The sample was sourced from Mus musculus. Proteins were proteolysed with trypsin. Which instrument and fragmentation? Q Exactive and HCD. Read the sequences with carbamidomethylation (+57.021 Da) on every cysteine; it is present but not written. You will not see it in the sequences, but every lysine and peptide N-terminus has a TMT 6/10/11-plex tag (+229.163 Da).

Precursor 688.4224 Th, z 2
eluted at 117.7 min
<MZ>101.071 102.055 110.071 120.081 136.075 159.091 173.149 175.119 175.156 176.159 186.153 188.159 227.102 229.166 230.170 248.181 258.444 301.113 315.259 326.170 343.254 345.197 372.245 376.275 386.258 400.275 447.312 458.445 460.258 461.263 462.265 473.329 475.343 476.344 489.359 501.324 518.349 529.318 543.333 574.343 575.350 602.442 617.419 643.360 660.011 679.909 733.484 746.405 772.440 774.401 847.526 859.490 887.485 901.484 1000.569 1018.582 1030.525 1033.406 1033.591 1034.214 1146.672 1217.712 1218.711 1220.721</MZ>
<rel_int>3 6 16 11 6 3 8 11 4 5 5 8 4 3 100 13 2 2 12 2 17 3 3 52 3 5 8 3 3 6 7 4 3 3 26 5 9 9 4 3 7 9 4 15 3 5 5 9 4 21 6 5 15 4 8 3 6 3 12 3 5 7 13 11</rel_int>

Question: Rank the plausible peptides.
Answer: LGENMILK
Est. probability: 0.99

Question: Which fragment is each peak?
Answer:
102.055  immonium E
230.170  cleaved tag
301.113  int GEN
315.259  a1+
343.254  b1+
376.275  y1+
400.275  b2+
489.359  y2+
501.324  a3+
529.318  b3+
602.442  y3+
643.360  b4+
679.909  p-NH3++
733.484  y4+
746.405  a5+
774.401  b5+
847.526  y5+
859.490  a6+
887.485  b6+
1000.569  b7+
1033.591  y7+

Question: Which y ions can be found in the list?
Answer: y1, y2, y3, y4, y5 and y7.